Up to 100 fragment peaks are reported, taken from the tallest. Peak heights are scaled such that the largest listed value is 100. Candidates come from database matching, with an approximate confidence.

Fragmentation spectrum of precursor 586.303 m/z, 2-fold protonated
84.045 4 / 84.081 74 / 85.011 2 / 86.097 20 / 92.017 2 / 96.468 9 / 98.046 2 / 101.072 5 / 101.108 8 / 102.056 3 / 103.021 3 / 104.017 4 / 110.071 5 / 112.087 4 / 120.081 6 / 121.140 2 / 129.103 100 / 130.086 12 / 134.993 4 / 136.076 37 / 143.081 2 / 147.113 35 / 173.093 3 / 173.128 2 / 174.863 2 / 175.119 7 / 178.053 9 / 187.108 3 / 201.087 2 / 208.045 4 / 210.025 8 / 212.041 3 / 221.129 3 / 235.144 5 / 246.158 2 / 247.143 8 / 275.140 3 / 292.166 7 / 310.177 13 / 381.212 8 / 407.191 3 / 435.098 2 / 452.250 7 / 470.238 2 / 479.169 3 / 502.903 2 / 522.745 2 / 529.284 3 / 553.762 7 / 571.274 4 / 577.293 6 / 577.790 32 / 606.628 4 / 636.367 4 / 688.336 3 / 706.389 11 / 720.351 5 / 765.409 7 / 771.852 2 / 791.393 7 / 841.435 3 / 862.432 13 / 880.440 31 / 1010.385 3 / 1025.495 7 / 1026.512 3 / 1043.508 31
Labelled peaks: immonium E-H2O 84.045, immonium K-NH3 84.081, immonium L/I 86.097, a1 101.108, immonium E 102.056, y1-H2O 129.103, y1-NH3 130.086, immonium Y 136.076, int(AA) 143.081, y1 147.113, int(EA-CO) 173.093, int(EA) 201.087, b2-NH3 275.140, b2 292.166, y2 310.177, y3 381.212, b3 407.191, y4 452.250, precursor-H2O++ 577.293, precursor-NH3++ 577.790, y6 636.367, b6 720.351, y7 765.409, b7 791.393, b8 862.432, y8 880.440, b9 1025.495, y9 1043.508
ID: KYDEAIAAYK - 99%
Modifications: none
Formula: C54H82N12O17
Monoisotopic mass: 1170.5921 Da
Share of listed intensity explained: 75%
Bond coverage: 8 of 9
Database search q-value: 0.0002
Source protein: Lissencephaly-1 homolog (WBGene00278409, A0A2A6CQT5)

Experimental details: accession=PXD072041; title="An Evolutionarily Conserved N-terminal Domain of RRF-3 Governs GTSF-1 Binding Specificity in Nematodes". Species listed for the study: Caenorhabditis briggsae and Pristionchus pacificus. The study tests whether the nematode GTSF-1 binds the RNA-dependent RNA polymerase RRF-3, rather than PIWI, across nematode species, and maps the binding domain. Immunoprecipitation with mass spectrometry of GTSF-1 from gravid adult lysates of C. briggsae and P. pacificus was compared with rabbit IgG control pull-downs or gtsf-1 deletion animals, with 4 biological replicates. Experimental condition: material: whole animals (gravid adults); genotype: wild type; treatment: IgG control (rabbit IgG); time: adult; extract: immunoprecipitation. Digestion was done with trypsin. The peptide ions were fragmented by HCD; the mass spectrometer was Q Exactive Plus.